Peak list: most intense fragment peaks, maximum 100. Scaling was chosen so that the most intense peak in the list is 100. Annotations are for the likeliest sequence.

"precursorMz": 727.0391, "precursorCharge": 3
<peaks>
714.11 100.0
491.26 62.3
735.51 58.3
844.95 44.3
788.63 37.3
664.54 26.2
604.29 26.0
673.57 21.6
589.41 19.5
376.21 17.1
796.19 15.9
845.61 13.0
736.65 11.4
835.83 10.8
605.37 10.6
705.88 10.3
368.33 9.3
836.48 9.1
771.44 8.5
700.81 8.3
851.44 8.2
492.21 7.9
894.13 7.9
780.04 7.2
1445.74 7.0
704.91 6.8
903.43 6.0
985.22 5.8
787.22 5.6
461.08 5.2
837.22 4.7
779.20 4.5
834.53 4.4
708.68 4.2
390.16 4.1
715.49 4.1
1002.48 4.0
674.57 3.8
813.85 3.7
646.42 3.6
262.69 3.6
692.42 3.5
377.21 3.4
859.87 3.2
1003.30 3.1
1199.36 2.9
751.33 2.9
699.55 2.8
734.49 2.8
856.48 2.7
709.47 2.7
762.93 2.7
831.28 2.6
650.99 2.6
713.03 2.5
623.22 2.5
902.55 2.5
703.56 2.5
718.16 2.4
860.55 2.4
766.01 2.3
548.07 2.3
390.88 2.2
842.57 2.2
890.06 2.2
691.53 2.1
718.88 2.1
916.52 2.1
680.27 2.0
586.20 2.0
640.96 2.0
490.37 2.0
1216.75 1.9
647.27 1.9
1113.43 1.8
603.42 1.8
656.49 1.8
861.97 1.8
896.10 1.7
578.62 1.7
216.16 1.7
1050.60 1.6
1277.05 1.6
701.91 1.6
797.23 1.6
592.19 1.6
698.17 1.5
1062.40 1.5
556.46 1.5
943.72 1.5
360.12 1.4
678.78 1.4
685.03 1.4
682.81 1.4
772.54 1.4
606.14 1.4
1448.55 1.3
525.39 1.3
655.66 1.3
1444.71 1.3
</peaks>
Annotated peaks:
y1 376.21
y2 491.26
y3 604.29
y4 735.51
y4^2+ 368.33
y5 834.53
y12^2+ 796.19
y13^2+ 859.87
b3 390.16
b4 461.08
b6 718.16
b9 1002.48
b12^2+ 673.57
b14^2+ 788.63
b15^2+ 844.95
b16^2+ 902.55
b12-H2O^2+ 664.54
b13-H2O^2+ 714.11
b15-H2O^2+ 835.83
y8^2+ or b5 589.41
y13-NH3^2+ or y13-H2O^2+ 851.44
y1 isotope 377.21
y2 isotope 492.21
y3 isotope 605.37
y4 isotope 736.65
b9 isotope 1003.30
Peptide: FNQAQEGNIQNTVMLDK(tmt)
Posterior probability: 0.99
Modifications: a TMT 6/10/11-plex tag on K17 | Precursor mass error: +0.6 ppm | Share of listed intensity explained: 69% | Cleavages seen: 10 of 16 | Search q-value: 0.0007 | Species: Mus musculus | Measured neutral mass: 2178.095 Da

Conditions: Species listed for the study: Homo sapiens and Mus musculus. Sample details: material: sorted blood reticulocytes; method: TMT multiplexed, SPS-MS3 with FAIMS; fraction: BPRP fraction 10. For digestion, trypsin was used. Fragment ions were generated by CID. MS2 resolution: low (0.5 m/z tolerance).